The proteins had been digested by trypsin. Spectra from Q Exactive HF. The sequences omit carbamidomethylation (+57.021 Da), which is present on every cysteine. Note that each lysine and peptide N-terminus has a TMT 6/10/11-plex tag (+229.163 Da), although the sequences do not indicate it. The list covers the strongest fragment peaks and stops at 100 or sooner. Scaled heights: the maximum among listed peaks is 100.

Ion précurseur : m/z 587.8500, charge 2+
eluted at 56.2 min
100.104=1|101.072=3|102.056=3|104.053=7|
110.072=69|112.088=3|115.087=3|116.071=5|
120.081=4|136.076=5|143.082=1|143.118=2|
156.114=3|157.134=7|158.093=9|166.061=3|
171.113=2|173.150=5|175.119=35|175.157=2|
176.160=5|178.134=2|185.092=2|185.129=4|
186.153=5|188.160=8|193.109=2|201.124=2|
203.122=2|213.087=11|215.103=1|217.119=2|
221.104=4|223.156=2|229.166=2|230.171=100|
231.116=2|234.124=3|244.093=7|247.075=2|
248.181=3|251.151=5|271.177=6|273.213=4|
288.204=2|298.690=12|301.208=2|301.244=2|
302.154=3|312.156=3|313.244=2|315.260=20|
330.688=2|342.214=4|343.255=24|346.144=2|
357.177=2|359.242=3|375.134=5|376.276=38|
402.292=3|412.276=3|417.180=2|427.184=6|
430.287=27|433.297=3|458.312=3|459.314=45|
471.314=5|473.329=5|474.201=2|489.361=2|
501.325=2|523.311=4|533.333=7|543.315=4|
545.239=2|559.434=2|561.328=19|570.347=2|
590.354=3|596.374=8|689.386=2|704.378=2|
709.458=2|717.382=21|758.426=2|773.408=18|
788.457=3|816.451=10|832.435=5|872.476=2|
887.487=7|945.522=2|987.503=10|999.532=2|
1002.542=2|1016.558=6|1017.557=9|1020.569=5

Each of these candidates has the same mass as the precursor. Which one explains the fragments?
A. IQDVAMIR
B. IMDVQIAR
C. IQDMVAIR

C (IQDMVAIR). Matched b and y ions: 7 for A, 5 for B and 11 for C.

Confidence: probable
Peak identities:
101.07 → Q immonium
104.05 → M immonium
112.09 → R-NH3 immonium
158.09 → y1-NH3
175.12 → y1
230.17 → tag ion
271.18 → y2-NH3
288.20 → y2
302.15 → int. MVA
315.26 → a1
342.21 → y3-NH3
343.26 → b1
346.14 → int. DMV
359.24 → y3
375.13 → int. QDM
417.18 → int. DMVA
458.31 → y4
471.31 → b2
474.20 → int. QDMV
689.39 → a4
704.38 → y6
717.38 → b4
788.46 → a5
816.45 → b5
832.44 → y7
887.49 → b6
Apparently also in the isolation window: ISMPDVDLHM(+15.99)K, charge 3, m/z 587.32; its peaks: y1 376.28, b2 430.29, y2 523.31, b3 561.33, b5 773.41, b6 872.48, b7 987.50